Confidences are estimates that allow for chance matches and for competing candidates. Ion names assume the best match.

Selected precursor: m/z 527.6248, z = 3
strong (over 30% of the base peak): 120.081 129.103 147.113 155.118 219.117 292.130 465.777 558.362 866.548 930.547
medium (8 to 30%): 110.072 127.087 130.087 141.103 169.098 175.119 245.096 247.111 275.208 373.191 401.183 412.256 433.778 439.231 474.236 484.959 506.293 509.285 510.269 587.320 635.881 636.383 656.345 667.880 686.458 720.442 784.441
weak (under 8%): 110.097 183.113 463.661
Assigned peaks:
147.113: y1
275.208: y2
558.362: y5
686.458: y6
930.547: y8
465.777: y8++
667.880: y12++
247.111: b2
129.103: y1-H2O
130.087: y1-NH3
866.548: y8-CH4SO
433.778: y8-CH4SO++
635.881: y12-CH4SO++
183.113: b2-CH4SO
474.236: b5-CH4SO
587.320: b6-CH4SO
219.117: a2
506.293: p-CH4SO+++
245.096: int(PM[Oxidation])
292.130: int(SGF)
373.191: int(PM[Oxidation]K)
412.256: int(KPSV)
656.345: int(PM[Oxidation]KPSV)
120.081: F immonium
636.383: y12-CH4SO++ M+1
Proposed peptides:
- M[Oxidation]VSGFIPM[Oxidation]KPSVKK (90%)
Mods: oxidation on M1 and oxidation on M8
Elemental formula: C71H121N17O19S2
Mass error: +3.8 ppm
Intensity explained: 78%
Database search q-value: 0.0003
Taxon: Mus musculus

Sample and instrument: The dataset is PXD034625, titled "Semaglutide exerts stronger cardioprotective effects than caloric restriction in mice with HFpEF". The material is from Mus musculus. Proteins from plasma digested with trypsin, peptides fractionated offline (Dionex Ultimate 3000), separated by Easy-nLC 1200 and measured on Orbitrap Exploris 480 or Q Exactive HF; DDA library runs, DIA for samples. Sample conditions: material: blood plasma. Cleaved with trypsin. The experiment used HCD for fragmentation.